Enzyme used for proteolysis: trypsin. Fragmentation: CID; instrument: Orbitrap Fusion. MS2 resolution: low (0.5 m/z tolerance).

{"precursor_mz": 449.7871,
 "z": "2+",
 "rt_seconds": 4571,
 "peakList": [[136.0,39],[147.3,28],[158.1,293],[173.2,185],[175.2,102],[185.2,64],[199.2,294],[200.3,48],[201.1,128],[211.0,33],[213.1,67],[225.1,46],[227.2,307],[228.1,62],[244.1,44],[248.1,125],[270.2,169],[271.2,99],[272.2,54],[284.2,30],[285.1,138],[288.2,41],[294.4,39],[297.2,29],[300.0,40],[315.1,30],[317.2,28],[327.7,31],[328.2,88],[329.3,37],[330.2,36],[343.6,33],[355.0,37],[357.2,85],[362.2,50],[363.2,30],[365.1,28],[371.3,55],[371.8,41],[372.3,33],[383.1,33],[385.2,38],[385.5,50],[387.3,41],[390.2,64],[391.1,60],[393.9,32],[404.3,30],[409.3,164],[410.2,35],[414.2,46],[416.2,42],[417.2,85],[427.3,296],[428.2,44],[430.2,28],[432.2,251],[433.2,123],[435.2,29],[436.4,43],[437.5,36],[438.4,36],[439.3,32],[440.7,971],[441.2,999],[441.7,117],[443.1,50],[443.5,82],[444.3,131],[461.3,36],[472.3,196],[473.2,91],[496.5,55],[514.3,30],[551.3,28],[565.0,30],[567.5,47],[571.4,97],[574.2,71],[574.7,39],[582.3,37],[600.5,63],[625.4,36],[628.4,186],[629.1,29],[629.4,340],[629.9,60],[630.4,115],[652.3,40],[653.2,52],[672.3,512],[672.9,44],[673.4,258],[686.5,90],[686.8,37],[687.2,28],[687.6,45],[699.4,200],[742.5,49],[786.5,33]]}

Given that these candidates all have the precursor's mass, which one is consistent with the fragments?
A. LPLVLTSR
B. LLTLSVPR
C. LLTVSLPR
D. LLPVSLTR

C

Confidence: firm, 99%
Fragment matches: p-H2O 2+ = 441.2; y6 = 672.3; b2 = 227.2; b4 = 427.3; a2 = 199.2; y1-NH3 = 158.1; y4 = 472.3; b4-H2O = 409.3; y1 = 175.2; y5 = 571.4; b3 = 328.2; b4 isotope = 428.2; b4-H2O isotope = 410.2; b5 = 514.3